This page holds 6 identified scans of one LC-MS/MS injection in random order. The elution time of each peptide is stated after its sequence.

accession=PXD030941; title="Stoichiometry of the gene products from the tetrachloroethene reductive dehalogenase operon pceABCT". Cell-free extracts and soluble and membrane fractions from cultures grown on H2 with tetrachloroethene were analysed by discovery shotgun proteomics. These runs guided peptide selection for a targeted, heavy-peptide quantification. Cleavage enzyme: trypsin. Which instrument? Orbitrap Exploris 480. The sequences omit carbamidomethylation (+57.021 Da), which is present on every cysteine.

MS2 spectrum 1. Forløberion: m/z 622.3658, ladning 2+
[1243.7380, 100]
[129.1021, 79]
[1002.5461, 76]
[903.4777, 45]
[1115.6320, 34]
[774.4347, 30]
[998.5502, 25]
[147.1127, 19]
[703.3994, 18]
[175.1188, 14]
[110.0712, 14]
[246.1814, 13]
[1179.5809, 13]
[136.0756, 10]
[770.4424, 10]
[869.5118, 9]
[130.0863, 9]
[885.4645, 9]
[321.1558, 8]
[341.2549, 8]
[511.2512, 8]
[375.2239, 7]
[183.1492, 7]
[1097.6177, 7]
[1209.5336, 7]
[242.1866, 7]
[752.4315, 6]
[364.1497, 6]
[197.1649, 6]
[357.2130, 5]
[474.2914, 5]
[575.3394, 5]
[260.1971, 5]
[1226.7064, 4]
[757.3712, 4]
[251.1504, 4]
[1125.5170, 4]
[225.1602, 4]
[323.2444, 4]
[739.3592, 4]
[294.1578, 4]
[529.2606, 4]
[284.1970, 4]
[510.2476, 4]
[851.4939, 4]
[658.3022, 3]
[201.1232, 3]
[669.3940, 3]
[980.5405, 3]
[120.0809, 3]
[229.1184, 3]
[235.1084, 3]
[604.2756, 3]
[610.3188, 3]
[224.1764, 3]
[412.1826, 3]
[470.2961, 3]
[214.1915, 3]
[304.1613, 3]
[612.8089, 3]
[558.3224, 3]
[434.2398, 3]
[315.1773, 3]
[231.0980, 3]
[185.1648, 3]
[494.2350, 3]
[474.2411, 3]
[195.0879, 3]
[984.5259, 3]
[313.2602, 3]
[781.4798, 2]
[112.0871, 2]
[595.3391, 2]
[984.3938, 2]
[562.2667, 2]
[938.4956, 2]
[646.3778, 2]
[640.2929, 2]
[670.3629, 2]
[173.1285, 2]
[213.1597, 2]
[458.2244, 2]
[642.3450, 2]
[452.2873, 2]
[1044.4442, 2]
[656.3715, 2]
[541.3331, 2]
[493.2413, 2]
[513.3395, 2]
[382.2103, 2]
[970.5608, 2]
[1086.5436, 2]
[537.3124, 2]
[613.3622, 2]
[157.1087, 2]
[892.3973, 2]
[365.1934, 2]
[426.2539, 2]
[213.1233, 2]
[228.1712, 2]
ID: KLVEAGATVEVK [99%]
Identified fragments: 129.1021: y1-H2O, 130.0863: y1-NH3, 147.1127: y1, 173.1285: internal TV-CO, 185.1648: internal LV-CO, 201.1232: internal TV, 213.1597: internal LV, 214.1915: a2, 224.1764: b2-H2O, 225.1602: b2-NH3, 228.1712: y2-H2O, 229.1184: internal VE, 242.1866: b2, 246.1814: y2, 313.2602: a3, 315.1773: y6-NH3++, 323.2444: b3-H2O, 341.2549: b3, 357.2130: y3-H2O, 375.2239: y3, 426.2539: b9-H2O++, 452.2873: b4-H2O, 470.2961: b4, 474.2914: y4, 513.3395: a5, 541.3331: b5, 558.3224: y11++, 575.3394: y5, 613.3622: precursor-H2O++, 646.3778: y6, 669.3940: b7, 703.3994: y7, 752.4315: b8-H2O, 770.4424: b8, 774.4347: y8, 851.4939: b9-H2O, 869.5118: b9, 885.4645: y9-H2O, 903.4777: y9, 970.5608: a10, 980.5405: b10-H2O, 998.5502: b10, 1002.5461: y10, 1097.6177: b11, 1115.6320: y11
RT (min): 44.8

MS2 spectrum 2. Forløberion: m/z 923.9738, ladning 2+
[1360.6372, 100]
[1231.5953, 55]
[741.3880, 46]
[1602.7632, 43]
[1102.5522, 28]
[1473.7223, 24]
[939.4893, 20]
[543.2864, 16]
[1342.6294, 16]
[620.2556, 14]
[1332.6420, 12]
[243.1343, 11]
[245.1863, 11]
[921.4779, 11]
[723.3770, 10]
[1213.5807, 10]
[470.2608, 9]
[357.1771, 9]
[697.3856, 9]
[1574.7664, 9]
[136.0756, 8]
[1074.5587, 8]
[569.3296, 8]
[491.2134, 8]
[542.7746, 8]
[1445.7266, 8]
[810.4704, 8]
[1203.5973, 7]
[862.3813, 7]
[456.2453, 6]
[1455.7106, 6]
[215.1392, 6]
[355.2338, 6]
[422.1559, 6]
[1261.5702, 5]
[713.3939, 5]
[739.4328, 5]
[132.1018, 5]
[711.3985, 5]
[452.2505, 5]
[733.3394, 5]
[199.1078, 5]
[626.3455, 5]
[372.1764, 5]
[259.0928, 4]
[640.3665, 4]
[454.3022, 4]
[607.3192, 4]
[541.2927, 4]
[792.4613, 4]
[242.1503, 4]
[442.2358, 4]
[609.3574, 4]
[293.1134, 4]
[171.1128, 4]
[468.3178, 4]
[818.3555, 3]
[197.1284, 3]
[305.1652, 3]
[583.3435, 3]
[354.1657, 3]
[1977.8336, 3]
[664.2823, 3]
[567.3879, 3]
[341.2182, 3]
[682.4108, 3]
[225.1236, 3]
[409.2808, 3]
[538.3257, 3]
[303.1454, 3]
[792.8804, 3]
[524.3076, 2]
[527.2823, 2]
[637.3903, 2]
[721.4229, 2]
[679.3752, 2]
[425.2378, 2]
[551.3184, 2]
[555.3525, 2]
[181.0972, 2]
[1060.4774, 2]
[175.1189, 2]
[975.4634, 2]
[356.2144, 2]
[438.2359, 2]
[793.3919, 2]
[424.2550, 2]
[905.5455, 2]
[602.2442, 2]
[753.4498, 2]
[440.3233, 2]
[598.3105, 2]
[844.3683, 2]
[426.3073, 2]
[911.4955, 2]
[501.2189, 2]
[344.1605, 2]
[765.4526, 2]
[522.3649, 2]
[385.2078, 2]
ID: VRGETPTPTYEELELL [99%]
Identified fragments: 132.1018: y1, 136.0756: immonium Y, 171.1128: internal TP-CO, 181.0972: internal TP-H2O, 199.1078: internal TP, 215.1392: internal EL-CO, 225.1236: internal EL-H2O, 243.1343: internal EL, 245.1863: y2, 259.0928: internal EE, 293.1134: internal YE, 354.1657: internal EEL-H2O, 356.2144: y3-H2O, 372.1764: internal EEL, 422.1559: internal YEE, 442.2358: b4, 491.2134: internal PTYE, 501.2189: internal EELE, 542.7746: b10-H2O++, 543.2864: b5, 620.2556: internal PTYEE, 713.3939: a7, 723.3770: b7-H2O, 733.3394: internal PTYEEL, 741.3880: b7, 792.8804: b14-H2O++, 911.4955: a9, 921.4779: b9-H2O, 939.4893: b9, 1074.5587: a10, 1102.5522: b10, 1203.5973: a11, 1213.5807: b11-H2O, 1231.5953: b11, 1332.6420: a12, 1342.6294: b12-H2O, 1360.6372: b12, 1445.7266: a13, 1455.7106: b13-H2O, 1473.7223: b13, 1574.7664: a14, 1602.7632: b14
RT (min): 68.0

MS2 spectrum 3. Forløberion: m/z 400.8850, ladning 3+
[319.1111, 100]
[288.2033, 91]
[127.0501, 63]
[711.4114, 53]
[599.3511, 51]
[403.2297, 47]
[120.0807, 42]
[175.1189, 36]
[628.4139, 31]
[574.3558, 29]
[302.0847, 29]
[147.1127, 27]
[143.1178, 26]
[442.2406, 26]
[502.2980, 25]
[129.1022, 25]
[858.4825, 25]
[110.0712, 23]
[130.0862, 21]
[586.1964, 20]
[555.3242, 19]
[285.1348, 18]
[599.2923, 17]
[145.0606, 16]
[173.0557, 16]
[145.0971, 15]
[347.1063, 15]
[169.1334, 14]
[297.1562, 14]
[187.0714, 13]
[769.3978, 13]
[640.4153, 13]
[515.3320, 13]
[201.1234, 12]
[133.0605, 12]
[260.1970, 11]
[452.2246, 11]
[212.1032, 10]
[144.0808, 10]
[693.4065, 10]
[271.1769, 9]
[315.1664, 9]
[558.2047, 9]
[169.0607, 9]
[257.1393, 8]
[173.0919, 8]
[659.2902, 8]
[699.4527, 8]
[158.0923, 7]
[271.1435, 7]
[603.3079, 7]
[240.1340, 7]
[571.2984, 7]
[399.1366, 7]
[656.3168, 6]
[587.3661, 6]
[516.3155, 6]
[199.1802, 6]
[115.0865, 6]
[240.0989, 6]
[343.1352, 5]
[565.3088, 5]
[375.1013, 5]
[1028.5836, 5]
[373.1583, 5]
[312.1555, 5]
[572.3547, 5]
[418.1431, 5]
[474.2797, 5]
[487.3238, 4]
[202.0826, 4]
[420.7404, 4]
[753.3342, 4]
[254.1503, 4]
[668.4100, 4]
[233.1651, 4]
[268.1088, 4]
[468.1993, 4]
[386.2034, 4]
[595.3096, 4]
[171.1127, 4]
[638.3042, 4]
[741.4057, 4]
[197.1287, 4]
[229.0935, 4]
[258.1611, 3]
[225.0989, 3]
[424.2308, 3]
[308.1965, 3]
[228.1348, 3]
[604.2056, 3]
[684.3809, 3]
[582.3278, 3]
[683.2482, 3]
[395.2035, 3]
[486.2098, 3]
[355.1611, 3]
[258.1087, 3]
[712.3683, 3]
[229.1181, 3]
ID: GDGIFHSNLLK [99%]
Identified fragments: 110.0712: immonium H, 120.0807: immonium F, 129.1022: y1-H2O, 130.0862: y1-NH3, 145.0606: a2, 147.1127: y1, 173.0557: b2, 202.0826: a3, 260.1970: y2, 297.1562: internal SNL-H2O, 315.1664: internal SNL, 420.7404: y7-H2O++, 452.2246: internal HSNL, 486.2098: internal FHSN, 487.3238: y4, 574.3558: y5, 693.4065: y6-H2O, 711.4114: y6, 858.4825: y7, 1028.5836: y9
RT (min): 55.6

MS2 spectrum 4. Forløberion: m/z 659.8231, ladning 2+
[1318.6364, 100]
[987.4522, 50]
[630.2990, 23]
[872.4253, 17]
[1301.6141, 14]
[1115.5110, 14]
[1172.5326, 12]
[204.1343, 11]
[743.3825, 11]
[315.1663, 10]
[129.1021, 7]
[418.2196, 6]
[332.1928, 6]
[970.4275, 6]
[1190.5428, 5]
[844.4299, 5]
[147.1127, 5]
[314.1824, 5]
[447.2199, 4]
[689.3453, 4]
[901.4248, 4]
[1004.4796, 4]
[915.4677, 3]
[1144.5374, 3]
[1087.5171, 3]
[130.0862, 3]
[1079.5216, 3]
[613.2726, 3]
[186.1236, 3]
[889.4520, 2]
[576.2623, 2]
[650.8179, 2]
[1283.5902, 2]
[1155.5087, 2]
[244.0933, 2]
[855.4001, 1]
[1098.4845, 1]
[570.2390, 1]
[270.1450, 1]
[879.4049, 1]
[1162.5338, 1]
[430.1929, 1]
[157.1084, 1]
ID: RFNPDLEDQGK [99%]
Identified fragments: 129.1021: y1-H2O, 130.0862: y1-NH3, 147.1127: y1, 186.1236: y2-H2O, 204.1343: y2, 244.0933: internal DQ, 314.1824: y3-H2O, 315.1663: y3-NH3, 332.1928: y3, 418.2196: b3, 430.1929: y4-NH3, 447.2199: y4, 570.2390: internal PDLED, 576.2623: y5, 613.2726: b5-NH3, 630.2990: b5, 650.8179: precursor-H2O++, 689.3453: y6, 743.3825: b6, 844.4299: a7, 855.4001: b7-NH3, 872.4253: b7, 901.4248: y8, 970.4275: b8-NH3, 987.4522: b8, 1087.5171: a9, 1098.4845: b9-NH3, 1115.5110: b9, 1144.5374: a10, 1155.5087: b10-NH3, 1162.5338: y10, 1172.5326: b10, 1318.6364: precursor
RT (min): 43.1

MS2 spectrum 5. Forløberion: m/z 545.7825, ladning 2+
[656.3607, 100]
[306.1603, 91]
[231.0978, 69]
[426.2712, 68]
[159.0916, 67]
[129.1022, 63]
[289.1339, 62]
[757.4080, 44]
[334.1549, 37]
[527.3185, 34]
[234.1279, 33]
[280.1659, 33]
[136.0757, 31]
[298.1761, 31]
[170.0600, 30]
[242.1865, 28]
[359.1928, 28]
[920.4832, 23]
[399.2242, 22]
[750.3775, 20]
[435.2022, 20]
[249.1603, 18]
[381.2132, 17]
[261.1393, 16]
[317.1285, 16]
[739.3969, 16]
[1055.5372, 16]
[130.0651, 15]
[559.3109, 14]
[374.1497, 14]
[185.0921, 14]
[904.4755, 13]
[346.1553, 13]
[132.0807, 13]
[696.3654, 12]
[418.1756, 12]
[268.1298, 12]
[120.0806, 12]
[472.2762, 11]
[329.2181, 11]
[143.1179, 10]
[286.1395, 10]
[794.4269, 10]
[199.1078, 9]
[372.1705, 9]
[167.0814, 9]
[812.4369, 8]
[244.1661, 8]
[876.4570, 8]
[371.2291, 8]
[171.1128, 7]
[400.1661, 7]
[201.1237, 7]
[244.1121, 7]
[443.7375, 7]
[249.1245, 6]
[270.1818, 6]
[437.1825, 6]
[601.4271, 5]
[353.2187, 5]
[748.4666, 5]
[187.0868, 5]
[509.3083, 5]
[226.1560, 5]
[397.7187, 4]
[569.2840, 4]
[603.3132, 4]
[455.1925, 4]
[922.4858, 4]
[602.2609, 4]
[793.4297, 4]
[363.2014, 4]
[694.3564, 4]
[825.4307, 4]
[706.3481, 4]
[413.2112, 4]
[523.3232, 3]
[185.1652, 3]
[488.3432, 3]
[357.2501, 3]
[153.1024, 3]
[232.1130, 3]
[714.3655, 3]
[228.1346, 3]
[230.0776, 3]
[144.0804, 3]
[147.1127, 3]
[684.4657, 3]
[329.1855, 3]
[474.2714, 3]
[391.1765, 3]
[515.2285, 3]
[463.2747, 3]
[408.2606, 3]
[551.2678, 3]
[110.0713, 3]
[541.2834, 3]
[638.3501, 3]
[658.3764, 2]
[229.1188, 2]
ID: WFTPSLKPD [99%]
Identified fragments: 120.0806: immonium F, 159.0916: immonium W, 231.0978: y2, 268.1298: internal TPS-H2O, 280.1659: internal PSL-H2O, 286.1395: internal TPS, 298.1761: internal PSL, 306.1603: a2, 329.2181: internal SLK, 334.1549: b2, 359.1928: y3, 399.2242: internal TPSL, 426.2712: internal PSLK, 435.2022: b3, 443.7375: y8-H2O++, 472.2762: y4, 523.3232: internal PSLKP, 559.3109: y5, 638.3501: y6-H2O, 656.3607: y6, 714.3655: b6-H2O, 739.3969: y7-H2O, 757.4080: y7, 904.4755: y8
RT (min): 61.6

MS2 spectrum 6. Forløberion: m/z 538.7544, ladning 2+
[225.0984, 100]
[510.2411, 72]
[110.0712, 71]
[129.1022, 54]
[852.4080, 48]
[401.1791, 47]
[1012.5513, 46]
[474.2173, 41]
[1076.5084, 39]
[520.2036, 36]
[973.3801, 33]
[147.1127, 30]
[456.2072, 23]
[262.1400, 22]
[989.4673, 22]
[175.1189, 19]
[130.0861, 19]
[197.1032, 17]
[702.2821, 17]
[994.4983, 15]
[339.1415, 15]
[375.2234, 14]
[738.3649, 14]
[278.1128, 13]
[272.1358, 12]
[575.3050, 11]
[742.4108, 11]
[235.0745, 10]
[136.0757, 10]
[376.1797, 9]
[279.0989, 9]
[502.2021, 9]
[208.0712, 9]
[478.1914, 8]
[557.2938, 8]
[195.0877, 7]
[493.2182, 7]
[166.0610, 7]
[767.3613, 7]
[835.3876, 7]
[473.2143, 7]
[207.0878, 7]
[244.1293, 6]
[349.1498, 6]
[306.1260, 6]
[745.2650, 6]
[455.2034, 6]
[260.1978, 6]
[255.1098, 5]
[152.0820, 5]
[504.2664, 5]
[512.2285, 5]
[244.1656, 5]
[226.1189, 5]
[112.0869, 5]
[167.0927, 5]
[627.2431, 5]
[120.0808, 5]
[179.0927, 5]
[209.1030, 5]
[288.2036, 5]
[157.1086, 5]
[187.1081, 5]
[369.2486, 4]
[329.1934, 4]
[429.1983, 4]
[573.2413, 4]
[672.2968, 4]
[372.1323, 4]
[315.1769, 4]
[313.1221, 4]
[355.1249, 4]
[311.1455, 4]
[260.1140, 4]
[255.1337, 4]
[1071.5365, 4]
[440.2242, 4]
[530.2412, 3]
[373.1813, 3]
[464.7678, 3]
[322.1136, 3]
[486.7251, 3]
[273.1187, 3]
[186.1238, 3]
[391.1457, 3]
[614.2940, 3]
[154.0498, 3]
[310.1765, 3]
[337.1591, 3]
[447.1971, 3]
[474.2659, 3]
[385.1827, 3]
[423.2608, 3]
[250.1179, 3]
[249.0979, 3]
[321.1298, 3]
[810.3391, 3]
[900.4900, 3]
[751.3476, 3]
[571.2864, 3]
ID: SHNYAELDK [99%]
Identified fragments: 110.0712: immonium H, 129.1022: y1-H2O, 130.0861: y1-NH3, 136.0757: immonium Y, 147.1127: y1, 197.1032: a2, 207.0878: b2-H2O, 225.0984: b2, 244.1293: y2-H2O, 262.1400: y2, 311.1455: a3, 321.1298: b3-H2O, 322.1136: b3-NH3, 339.1415: b3, 349.1498: internal NYA, 375.2234: y3, 429.1983: internal AELD, 478.1914: internal NYAE, 486.7251: y8-NH3++, 502.2021: b4, 504.2664: y4, 530.2412: precursor-NH3++, 557.2938: y5-H2O, 573.2413: b5, 575.3050: y5, 702.2821: b6, 738.3649: y6, 835.3876: y7-NH3, 852.4080: y7, 989.4673: y8
RT (min): 36.5